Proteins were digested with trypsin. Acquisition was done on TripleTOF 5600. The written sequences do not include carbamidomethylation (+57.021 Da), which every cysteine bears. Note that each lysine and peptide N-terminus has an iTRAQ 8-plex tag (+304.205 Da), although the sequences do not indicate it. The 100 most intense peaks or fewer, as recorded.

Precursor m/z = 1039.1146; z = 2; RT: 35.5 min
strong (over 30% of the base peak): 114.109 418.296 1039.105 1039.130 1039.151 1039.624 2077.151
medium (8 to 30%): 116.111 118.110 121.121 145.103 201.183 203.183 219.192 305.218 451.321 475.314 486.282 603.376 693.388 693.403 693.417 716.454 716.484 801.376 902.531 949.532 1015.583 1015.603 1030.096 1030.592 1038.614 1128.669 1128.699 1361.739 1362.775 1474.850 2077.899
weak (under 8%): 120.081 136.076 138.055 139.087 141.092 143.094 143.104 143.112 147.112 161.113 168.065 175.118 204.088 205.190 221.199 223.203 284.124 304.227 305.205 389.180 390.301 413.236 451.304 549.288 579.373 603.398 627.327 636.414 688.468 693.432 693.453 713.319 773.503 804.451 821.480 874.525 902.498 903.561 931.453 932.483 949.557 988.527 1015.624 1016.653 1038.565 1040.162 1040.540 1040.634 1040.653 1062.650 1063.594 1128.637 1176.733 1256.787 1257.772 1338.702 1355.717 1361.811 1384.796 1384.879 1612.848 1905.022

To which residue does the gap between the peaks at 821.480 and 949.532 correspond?
Between the peaks lies a gap of 128.052, matching glutamine (Q), for which the residue mass is 128.059.

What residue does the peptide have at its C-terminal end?
That is lysine (K).

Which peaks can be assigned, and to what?
y1 +K 451.321 | y2 +Q 579.373 | y4 +GG 693.417 | y5 +Q 821.480 | y6 +Q 949.532 | y10 1361.739 | y11 +L 1474.850 | b1 +L 418.296 | b2 +G 475.314 | b3 +Q 603.376 | b4 +L 716.454 | b6 +GE 902.531 | b7 +L 1015.603 | b8 +I 1128.699 | b10 +QQ 1384.796 | y5-NH3 804.451 | a1 390.301 | a4 688.468 | a6 874.525 | prec-H2O^2+ 1030.096 | prec^2+ 1039.105 | LGEL internal 413.236 | reporter 114.109 | reporter 116.111 | reporter 118.110 | reporter 121.121 | prec-H2O^2+ M+1 1030.592

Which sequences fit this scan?
  LGQLGELIQQGGQK (99%)